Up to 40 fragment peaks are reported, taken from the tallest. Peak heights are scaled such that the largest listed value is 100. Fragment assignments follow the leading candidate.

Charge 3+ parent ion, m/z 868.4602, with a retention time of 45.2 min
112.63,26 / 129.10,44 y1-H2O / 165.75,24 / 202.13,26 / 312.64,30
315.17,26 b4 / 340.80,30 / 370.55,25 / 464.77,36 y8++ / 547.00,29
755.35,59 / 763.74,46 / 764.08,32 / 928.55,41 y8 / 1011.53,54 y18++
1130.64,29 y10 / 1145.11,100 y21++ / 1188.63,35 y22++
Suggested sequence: AGVSPGLLSQIENGQTTPLLDTLEK plus a sodium ion in place of a proton (+21.982 Da), site not determined (prob. 0.40); anything else (prob. 0.60)
Observed mass: 2602.359 Da

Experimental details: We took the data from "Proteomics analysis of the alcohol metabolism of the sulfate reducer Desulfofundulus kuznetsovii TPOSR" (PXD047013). Taxon: Desulfofundulus sp. TPOSR. Experimental condition: strain: TPOSR (DSM 110707); genome: GCF_011393055.1; material: cells; treatment: lactate (20 mM) as electron donor; time: mid-exponential phase. Proteins were cut into peptides with trypsin. Measured on Orbitrap Exploris 480 (HCD).